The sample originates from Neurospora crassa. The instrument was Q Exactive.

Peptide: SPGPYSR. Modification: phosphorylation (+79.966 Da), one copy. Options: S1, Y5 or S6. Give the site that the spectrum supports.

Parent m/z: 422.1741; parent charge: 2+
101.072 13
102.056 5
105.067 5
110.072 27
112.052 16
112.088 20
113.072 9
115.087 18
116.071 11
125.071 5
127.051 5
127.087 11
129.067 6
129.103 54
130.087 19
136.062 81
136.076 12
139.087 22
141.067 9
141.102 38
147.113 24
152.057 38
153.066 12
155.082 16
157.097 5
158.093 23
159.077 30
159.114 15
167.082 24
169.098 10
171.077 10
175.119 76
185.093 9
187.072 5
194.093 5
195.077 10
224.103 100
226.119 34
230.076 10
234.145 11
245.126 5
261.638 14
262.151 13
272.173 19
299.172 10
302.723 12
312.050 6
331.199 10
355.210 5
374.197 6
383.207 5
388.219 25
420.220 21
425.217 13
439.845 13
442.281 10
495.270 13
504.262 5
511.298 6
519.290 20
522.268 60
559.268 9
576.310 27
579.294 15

The assignment to S1 agrees with y4(2+) at 261.638, y4 at 522.268 and y5 at 579.294, while the assignment to Y5 does not. Compatible with y4(2+) at 261.638, y4 at 522.268 and y5 at 579.294: S1. Not compatible: S6. The location is S1: S(ph)PGPYSR.

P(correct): 99%
Peak labels:
  112.088 R-17 immonium
  136.076 Y immonium
  158.093 y1-17
  167.082 b2-98
  175.119 y1
  224.103 b3-98
  245.126 y2-17
  261.638 y4(2+)
  262.151 y2
  425.217 y3
  504.262 y4-18
  522.268 y4
  579.294 y5